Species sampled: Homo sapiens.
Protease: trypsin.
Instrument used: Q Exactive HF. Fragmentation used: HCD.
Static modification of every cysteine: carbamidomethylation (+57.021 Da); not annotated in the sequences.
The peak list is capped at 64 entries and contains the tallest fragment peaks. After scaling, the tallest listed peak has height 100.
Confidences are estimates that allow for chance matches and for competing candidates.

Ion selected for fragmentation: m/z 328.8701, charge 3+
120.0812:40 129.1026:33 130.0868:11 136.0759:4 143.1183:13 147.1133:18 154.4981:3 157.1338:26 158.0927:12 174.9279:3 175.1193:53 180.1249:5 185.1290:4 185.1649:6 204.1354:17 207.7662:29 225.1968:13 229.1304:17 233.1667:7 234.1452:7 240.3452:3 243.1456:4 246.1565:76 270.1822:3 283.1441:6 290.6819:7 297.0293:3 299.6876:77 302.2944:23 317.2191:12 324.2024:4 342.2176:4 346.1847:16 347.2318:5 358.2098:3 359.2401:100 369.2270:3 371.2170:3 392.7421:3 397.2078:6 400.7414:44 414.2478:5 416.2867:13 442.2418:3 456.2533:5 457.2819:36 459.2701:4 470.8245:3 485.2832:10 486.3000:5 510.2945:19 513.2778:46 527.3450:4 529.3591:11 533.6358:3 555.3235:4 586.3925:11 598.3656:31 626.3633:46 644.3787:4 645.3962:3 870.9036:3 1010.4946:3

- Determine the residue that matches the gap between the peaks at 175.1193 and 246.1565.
  Observed difference: 71.0372. Matching residue: alanine (A). Residue mass: 71.0371.

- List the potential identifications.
  AIRDGLLAR, probability 0.99

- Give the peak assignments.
  y1+ 175.1193
y2+ 246.1565
y3+ 359.2401
y3++ 180.1249
y6+ 644.3787
y7++ 400.7414
y8++ 457.2819
b2+ 185.1290
b4+ 456.2533
b5+ 513.2778
b6+ 626.3633
y1-NH3+ 158.0927
y2-NH3+ 229.1304
y3-NH3+ 342.2176
b3-NH3+ 324.2024
a2+ 157.1338
a5+ 485.2832
a6+ 598.3656
internal-IRDG 442.2418

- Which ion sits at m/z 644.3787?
  At m/z 644.3787: y6+, corresponding to the last 6 residues (DGLLAR), charge 1+.